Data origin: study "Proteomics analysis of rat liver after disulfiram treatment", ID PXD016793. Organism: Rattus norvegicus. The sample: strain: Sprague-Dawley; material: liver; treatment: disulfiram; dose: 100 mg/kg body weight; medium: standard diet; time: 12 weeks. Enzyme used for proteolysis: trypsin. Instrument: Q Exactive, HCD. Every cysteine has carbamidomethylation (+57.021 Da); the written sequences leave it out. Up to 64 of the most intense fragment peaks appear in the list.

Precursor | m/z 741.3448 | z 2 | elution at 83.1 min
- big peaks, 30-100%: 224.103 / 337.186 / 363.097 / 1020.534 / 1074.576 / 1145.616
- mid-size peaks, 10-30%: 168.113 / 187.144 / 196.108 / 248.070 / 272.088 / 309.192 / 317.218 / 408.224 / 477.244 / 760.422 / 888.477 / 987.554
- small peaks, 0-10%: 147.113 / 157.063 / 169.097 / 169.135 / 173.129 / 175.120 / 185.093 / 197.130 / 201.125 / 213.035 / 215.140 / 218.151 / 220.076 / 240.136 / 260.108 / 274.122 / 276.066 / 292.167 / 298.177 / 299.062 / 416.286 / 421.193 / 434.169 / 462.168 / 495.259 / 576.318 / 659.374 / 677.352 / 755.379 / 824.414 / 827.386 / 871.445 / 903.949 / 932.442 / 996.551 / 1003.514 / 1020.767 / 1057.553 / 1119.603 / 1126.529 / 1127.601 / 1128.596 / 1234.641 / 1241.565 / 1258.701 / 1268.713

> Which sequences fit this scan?
- SCDVPVFENSVTK [90%]

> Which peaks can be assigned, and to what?
m/z 147.11: y1
m/z 220.08: a2
m/z 248.07: b2
m/z 363.10: b3
m/z 434.17: a4
m/z 462.17: b4
m/z 677.35: y6
m/z 824.41: y7
m/z 1003.51: y9-NH3
m/z 1020.53: y9
m/z 1119.60: y10
m/z 1234.64: y11

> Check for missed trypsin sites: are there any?
Missed sites: 0.

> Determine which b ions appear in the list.
b2, b3 and b4.

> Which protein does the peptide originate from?
Complement factor H-related 2 (Cfhr2, A0A8I6ATZ0), residues 211 to 223.

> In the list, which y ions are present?
y1, y6, y7, y9, y10 and y11.